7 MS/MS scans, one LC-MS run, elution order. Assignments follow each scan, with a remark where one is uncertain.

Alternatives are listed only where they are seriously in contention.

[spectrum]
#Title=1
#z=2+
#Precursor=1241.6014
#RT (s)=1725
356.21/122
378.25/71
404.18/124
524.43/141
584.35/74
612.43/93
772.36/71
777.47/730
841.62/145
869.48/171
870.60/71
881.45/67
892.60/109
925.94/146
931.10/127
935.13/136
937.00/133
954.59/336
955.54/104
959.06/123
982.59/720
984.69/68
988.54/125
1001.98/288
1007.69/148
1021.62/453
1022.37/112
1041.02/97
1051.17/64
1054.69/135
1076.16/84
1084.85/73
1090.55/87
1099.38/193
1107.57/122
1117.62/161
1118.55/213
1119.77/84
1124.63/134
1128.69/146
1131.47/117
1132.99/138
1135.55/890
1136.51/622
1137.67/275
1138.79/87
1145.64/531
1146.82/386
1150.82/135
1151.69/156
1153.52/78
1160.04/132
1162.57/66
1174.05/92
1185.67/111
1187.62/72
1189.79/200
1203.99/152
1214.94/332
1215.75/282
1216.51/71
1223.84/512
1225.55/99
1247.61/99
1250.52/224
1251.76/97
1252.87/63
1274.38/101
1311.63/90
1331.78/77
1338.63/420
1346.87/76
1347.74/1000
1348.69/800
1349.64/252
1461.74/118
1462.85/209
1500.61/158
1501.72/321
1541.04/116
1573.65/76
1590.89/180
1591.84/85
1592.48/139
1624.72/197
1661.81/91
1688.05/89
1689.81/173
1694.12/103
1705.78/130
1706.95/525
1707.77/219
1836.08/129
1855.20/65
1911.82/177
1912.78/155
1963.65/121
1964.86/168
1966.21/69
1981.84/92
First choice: TSRPENAIIYSN(deam)NEDFQVGQAK
Conf.: 80%
Lower-ranked matches: TSRPENAIIYSNN(deam)EDFQVGQAK, probability 10%
These differ only in where the modification sits.
Annotation (first sequence): y7 (777.47), y8 (892.60), y9 (1021.62), y10 (1135.55), y11 (1250.52), y13 (1500.61), y17 (1911.82), b8 (869.48), b9 (982.59), b10 (1145.64), b12 (1347.74), b13 (1461.74), b14 (1590.89), b15 (1705.78), y6-H2O (612.43), y10-NH3 (1118.55), b10-NH3 (1128.69), b14-NH3 (1573.65), a9 (954.59), a10 or y10-H2O (1117.62), b8 isotope (870.60), y10 isotope (1136.51), b10 isotope (1146.82), b12 isotope (1348.69), b14 isotope (1591.84), y17 isotope (1912.78)

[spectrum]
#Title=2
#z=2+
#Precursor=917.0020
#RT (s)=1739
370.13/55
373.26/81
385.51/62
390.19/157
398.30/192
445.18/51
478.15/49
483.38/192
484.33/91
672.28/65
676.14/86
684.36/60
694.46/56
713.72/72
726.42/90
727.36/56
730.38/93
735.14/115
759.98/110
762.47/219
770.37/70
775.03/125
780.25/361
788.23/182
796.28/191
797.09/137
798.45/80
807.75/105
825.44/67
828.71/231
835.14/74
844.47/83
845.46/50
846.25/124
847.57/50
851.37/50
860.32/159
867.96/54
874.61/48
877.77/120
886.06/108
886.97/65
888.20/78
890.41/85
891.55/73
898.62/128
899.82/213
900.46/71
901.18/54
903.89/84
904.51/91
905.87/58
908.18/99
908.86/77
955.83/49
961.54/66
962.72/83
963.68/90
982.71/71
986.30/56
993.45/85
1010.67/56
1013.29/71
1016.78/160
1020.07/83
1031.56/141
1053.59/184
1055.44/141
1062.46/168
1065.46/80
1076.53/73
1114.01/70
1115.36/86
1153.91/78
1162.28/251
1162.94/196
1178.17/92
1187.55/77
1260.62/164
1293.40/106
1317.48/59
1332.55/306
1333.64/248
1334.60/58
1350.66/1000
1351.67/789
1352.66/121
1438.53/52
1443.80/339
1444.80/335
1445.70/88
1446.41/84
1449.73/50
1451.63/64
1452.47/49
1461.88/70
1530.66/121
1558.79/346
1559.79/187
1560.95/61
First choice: IKAAVPSIKFC(cam)LDN(deam)GAK
Conf.: 95%
Modified residues: carbamidomethylation on C11 and deamidation on N14
Share of listed intensity explained: 34%
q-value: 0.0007
Annotation: y4 (390.19), y9 (1053.59), y12 (1350.66), y13 (1449.73), b5 (483.38), b13 (1443.80), b14 (1558.79), b14 2+ (780.25), y4-NH3 (373.26), b8-H2O (762.47), parent-H2O 2+ (908.18), y12 isotope (1351.67), b13 isotope (1444.80), b14 isotope (1559.79)

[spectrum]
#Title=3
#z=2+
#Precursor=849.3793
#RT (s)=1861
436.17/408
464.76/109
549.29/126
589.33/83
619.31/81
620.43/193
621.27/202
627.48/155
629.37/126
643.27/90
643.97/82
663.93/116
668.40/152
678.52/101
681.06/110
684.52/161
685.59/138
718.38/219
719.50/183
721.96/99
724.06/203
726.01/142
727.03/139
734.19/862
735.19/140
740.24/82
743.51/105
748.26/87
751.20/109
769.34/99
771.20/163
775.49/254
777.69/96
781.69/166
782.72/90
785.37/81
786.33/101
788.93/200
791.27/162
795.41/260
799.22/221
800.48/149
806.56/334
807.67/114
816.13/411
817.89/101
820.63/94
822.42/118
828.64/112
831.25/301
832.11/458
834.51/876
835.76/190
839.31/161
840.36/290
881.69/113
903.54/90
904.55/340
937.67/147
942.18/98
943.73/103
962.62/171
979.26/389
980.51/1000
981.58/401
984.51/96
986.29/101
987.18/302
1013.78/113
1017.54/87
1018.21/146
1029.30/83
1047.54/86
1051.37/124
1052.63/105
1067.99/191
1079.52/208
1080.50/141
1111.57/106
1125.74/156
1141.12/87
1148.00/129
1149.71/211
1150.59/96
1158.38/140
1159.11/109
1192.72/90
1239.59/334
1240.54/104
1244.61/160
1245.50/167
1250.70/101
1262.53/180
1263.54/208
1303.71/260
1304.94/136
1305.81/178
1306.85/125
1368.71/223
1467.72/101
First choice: MVVEC(cam)VMNN(deam)AIC(cam)TR
Conf.: 75%
Lower-ranked matches: MVVEC(cam)VMN(deam)NAIC(cam)TR, probability 20%
These differ only in where the modification sits.
Annotation (first sequence): y3 (436.17), y4 (549.29), y8 (980.51), y9 (1079.52), y10 (1239.59), y11 (1368.71), y12 (1467.72), y12 2+ (734.19), b5 (619.31), b6 (718.38), b11 (1262.53), b11-H2O (1244.61), y5 or y10 2+ (620.43), parent-H2O 2+ (840.36), y8 isotope (981.58), y9 isotope (1080.50), y10 isotope (1240.54)

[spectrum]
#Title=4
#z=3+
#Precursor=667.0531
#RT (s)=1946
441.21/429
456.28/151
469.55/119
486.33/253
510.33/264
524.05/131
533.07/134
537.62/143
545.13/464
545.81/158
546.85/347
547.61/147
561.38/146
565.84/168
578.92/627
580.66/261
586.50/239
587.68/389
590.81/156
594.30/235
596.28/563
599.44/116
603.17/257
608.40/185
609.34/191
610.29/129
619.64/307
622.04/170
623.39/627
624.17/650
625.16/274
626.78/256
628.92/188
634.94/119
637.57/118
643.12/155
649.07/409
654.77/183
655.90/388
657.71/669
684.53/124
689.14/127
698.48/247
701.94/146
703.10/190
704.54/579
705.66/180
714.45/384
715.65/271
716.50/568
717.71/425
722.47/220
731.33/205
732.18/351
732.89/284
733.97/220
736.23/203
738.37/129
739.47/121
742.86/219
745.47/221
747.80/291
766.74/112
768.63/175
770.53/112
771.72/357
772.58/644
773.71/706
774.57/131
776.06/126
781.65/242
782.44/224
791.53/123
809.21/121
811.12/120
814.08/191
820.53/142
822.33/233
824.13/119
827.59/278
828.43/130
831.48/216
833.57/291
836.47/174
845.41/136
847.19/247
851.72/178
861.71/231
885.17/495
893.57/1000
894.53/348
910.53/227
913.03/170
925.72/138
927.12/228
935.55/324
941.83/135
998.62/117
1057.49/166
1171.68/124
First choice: VLNKLGGVEFNIDLPNKK picked at isotope +1
Conf.: 99%
Modified residues: none
Share of listed intensity explained: 20%
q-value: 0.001
Annotation: y4 (486.33), y5 (599.44), y6 (714.45), y7 (827.59), y9 2+ (545.13), y10 2+ (609.34), y14 2+ (772.58), y15 2+ (836.47), y16 2+ (893.57), y16 3+ (596.28), b9 (910.53), b10 (1057.49), b11 (1171.68), b11 2+ (586.50), b12 2+ (643.12), y7 isotope (828.43)

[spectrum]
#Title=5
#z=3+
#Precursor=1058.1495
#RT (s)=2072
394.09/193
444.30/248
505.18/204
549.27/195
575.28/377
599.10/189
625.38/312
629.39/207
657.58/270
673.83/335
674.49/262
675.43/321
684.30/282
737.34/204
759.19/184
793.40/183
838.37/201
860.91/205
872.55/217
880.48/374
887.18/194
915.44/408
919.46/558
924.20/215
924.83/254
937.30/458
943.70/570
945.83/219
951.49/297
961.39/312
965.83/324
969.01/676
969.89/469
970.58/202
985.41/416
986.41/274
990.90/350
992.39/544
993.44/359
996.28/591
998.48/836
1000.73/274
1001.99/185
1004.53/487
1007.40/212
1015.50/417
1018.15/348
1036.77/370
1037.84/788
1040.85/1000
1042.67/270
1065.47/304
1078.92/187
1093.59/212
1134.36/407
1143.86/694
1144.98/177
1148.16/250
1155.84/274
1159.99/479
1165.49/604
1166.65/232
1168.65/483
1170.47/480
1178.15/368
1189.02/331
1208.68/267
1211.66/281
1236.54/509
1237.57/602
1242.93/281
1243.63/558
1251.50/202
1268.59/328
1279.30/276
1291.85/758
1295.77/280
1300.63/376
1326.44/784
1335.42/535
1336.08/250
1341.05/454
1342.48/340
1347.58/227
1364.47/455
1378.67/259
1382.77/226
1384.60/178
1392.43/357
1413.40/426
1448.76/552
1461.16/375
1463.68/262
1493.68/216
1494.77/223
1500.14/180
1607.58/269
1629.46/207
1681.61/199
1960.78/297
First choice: AEMN(deam)GLAAQGKYEGSGDGGAAAQSLYVANHAY
Conf.: 60%
Lower-ranked matches: AEMNGLAAQ(deam)GKYEGSGDGGAAAQSLYVANHAY, probability 5%
These differ only in where the modification sits.
Annotation (first sequence): y5 (575.28), y10 (1165.49), y11 (1236.54), y13 (1378.67), y16 (1607.58), y23 2+ (1143.86), y25 2+ (1242.93), b8 (759.19), b9 (887.18), b9 2+ (444.30), b13 (1364.47), b21 2+ (969.01), b22 2+ (1004.53), b25 2+ (1168.65), b29 2+ (1392.43), b30 2+ (1461.16), b6-H2O (599.10), b13-NH3 (1347.58), y27 2+ or b28 2+ (1335.42), y10 isotope (1166.65)

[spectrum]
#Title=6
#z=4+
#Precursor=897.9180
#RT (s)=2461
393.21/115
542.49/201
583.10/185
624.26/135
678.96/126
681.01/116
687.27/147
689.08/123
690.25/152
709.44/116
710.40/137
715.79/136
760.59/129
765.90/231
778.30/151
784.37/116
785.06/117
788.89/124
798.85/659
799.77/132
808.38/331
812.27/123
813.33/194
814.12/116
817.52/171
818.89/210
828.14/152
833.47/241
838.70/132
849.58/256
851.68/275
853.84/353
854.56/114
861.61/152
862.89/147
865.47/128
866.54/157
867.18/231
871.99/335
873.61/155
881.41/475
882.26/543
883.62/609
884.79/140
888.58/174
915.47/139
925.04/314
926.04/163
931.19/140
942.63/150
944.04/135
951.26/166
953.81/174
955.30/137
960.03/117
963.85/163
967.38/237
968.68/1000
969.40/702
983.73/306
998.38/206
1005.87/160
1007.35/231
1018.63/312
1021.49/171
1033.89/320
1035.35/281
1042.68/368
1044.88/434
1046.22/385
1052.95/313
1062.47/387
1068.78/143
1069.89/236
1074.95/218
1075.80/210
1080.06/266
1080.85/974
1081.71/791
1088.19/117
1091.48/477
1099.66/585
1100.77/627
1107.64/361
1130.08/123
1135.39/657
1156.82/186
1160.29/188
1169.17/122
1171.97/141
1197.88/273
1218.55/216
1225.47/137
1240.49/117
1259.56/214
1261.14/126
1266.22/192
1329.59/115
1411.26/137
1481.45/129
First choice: WYNGTDNKNTPVYVSSPTWENHN(deam)GVFSAAGFK
Conf.: 50%
Lower-ranked matches: WYN(deam)GTDNKNTPVYVSSPTWENHNGVFSAAGFK, probability 25%; WYNGTDNKN(deam)TPVYVSSPTWENHNGVFSAAGFK, probability 5%
These differ only in where the modification sits.
Annotation (first sequence): y9 (883.62), y10 (998.38), y11 (1135.39), y16 2+ (882.26), y18 2+ (969.40), y19 2+ (1018.63), y29 3+ (1042.68), y30 3+ (1080.85), y7-NH3 (710.40), y9 isotope (884.79)

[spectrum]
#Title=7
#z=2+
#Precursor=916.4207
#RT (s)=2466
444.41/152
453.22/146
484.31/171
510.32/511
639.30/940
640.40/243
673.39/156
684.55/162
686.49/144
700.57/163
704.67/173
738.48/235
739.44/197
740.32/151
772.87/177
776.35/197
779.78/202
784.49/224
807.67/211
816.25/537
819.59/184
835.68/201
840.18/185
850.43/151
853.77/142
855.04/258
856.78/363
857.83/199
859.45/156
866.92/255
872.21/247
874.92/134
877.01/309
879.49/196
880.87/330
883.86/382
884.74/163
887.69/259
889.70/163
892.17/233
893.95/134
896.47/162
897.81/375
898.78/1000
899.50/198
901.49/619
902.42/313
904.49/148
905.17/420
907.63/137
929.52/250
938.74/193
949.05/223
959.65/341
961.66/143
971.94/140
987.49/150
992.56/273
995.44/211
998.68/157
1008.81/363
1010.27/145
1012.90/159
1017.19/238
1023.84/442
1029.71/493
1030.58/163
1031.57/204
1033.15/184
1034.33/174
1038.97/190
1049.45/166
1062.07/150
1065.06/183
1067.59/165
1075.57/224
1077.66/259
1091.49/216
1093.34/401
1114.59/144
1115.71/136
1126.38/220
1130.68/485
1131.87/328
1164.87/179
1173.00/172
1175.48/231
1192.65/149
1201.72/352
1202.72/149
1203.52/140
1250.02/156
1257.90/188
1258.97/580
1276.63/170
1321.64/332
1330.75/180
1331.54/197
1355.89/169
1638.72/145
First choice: VTGNEEATQYVEGMFR picked at isotope +1
Conf.: 99%
Modified residues: none
Share of listed intensity explained: 32%
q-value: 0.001
Annotation: y3 (453.22), y4 (510.32), y5 (639.30), y6 (738.48), y7 (901.49), y8 (1029.71), y9 (1130.68), y10 (1201.72), y11 (1330.75), y14 2+ (816.25), b10 (1093.34), b11 (1192.65), b12 (1321.64), b5-NH3 (484.31), b8-H2O (784.49), b10-H2O (1075.57), b11-NH3 (1175.48), b15-H2O (1638.72), a7 (673.39), y5 isotope (640.40), y7 isotope (902.42), y8 isotope (1030.58), y9 isotope (1131.87), y10 isotope (1202.72)

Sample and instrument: The sample derives from Rattus norvegicus. Proteolysis: trypsin. Run on LTQ Orbitrap Velos. The fragment scans are low resolution (about ±0.5 m/z).